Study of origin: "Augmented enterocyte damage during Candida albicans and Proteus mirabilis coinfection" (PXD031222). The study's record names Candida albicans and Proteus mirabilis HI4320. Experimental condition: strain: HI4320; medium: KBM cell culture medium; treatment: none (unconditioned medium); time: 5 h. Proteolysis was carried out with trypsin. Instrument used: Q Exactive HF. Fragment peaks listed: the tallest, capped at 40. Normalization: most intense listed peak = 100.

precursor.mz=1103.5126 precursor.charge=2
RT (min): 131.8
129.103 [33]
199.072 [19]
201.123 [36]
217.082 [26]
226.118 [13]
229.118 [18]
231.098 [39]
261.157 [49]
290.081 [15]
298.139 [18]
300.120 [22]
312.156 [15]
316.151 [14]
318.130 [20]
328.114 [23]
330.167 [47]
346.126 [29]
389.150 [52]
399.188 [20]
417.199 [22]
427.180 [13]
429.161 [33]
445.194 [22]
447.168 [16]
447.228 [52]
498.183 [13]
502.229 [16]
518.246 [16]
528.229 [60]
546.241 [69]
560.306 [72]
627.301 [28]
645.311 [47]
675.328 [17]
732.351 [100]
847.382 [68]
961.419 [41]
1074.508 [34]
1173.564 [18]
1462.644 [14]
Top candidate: VTDTEVVC(cam)EVLNN(deam)GDLGENK (high, 99%)
Molecular formula: C90H148N24O38S | Error: -0.0 ppm | Backbone bonds with an ion: 15 of 19 | Organism: Proteus mirabilis | Neutral mass: 2205.011 Da | Stretches of unproven order: V1-T2, C8-E9, G17-E18, N19-K20
Marked peaks:
y1-H2O+	129.103
int TD-H2O	199.072
b2+	201.123
int TD	217.082
int EV	229.118
int TE	231.098
y2+	261.157
int C(cam)E	290.081
b3-H2O+	298.139
int TDT-H2O	300.120
int TEV-H2O	312.156
b3+	316.151
int TDT	318.130
int DTE-H2O	328.114
int TEV	330.167
int DTE	346.126
int VC(cam)E	389.150
b4-H2O+	399.188
b4+	417.199
int DTEV	445.194
y4+	447.228
a5+	518.246
b5-H2O+	528.229
b5+	546.241
y5+	560.306
b6-H2O+	627.301
b6+	645.311
y6+	675.328
y7+	732.351
y8+	847.382
y9+	961.419
y10+	1074.508
y11+	1173.564
y13+	1462.644